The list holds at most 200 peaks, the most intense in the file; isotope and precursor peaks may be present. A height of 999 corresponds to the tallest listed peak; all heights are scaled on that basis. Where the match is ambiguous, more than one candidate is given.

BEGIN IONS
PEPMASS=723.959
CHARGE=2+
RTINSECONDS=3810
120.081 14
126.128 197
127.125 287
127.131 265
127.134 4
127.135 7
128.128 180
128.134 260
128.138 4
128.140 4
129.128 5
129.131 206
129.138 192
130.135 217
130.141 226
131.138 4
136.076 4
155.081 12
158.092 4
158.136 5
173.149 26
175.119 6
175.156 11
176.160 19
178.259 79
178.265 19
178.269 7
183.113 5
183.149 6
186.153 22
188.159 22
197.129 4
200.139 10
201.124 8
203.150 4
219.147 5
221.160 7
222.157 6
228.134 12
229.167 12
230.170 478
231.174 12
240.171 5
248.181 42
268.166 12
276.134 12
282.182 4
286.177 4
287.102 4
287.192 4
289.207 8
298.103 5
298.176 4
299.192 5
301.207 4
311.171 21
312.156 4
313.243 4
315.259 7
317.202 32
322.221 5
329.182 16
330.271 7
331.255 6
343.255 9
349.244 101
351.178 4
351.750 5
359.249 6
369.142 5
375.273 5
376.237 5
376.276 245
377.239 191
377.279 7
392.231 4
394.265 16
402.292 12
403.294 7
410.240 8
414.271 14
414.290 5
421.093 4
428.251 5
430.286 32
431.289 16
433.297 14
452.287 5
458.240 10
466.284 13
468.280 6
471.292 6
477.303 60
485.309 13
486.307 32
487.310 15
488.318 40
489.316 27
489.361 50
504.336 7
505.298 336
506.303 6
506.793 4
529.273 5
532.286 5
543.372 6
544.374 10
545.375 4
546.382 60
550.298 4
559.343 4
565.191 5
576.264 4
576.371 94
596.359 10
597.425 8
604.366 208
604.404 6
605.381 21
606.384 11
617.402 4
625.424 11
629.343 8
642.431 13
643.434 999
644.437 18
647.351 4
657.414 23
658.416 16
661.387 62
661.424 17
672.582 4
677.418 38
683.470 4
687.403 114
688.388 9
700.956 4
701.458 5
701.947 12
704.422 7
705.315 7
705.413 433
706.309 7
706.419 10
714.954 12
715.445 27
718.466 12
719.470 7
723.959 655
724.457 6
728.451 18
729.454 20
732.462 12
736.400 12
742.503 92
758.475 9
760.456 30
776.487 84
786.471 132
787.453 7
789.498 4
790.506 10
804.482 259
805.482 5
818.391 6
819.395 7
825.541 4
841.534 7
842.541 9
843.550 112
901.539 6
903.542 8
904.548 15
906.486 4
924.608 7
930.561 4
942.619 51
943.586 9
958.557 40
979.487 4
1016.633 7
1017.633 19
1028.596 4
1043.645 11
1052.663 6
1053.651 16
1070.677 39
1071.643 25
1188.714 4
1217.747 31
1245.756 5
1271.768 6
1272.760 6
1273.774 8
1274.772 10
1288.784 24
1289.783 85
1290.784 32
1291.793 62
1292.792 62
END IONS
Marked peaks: immonium F (120.081), reporter (126.128), reporter (127.125), reporter (127.131), reporter (127.134), reporter (127.135), reporter (128.128), reporter (128.134), reporter (128.138), reporter (128.140), reporter (129.128), reporter (129.131), reporter (129.138), reporter (130.135), reporter (130.141), reporter (131.138), int(PG) (155.081), int(VT-H2O) (183.113), int(VP) (197.129), int(QV-CO) (200.139), int(VT) (201.124), int(QV) (228.134), cleaved tag (230.170), cleaved tag 13C (231.174), int(PGI) (268.166), int(TVP) (298.176), int(QVT-H2O) (311.171), y4²⁺ (322.221), int(QVT) (329.182), a1 (349.244), y1-NH3 (359.249), y1 (376.276), b1 (377.239), y1 13C (377.279), int(QVTV) (428.251), a2 (477.303), y2 (489.361), b2 (505.298), b2 13C (506.303), y3 (546.382), a3 (576.371), b3 (604.366), y4-H2O (625.424), y4 (643.434), y4 13C (644.437), a4 (677.418), b4-H2O (687.403), b4-NH3 (688.388), b4 (705.413), b4 13C (706.419), precursor-H2O²⁺ (714.954), precursor-NH3²⁺ (715.445), precursor²⁺ (723.959), precursor²⁺ 13C (724.457), y5 (742.503), a5 (776.487), b5-H2O (786.471), b5-NH3 (787.453), b5 (804.482), b5 13C (805.482), y6-H2O (825.541), y6 (843.550), b6 (901.539), y7-H2O (924.608), a7 (930.561), y7 (942.619), b7 (958.557), a8 (1043.645), y8-H2O (1052.663), y8-NH3 (1053.651), y8 (1070.677), b8 (1071.643)
Peptide: [TMT6plex]-FQVTVPGIK[TMT6plex], very high, 99%
Formula: C63[13C]8H117N13[15N]2O16
Matched intensity: 82%
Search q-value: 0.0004
Measured neutral mass: 1445.903 Da
Further peaks fit a co-eluting peptide: [TMT6plex]-SIINALTQK[TMT6plex], 2+, precursor 723.46. Ions: b2 (430.286), y2 (504.336), b3 (543.372), y3 (605.381), b4 (657.414), y4 (718.466), b5 (728.451), y5 (789.498), b6 (841.534), y6 (903.542), y7 (1016.633)

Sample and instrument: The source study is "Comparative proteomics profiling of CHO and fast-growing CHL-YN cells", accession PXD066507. Sample source (organism): Cricetulus griseus. Protease: trypsin. Instrument: Orbitrap Fusion Lumos (fragmentation by HCD).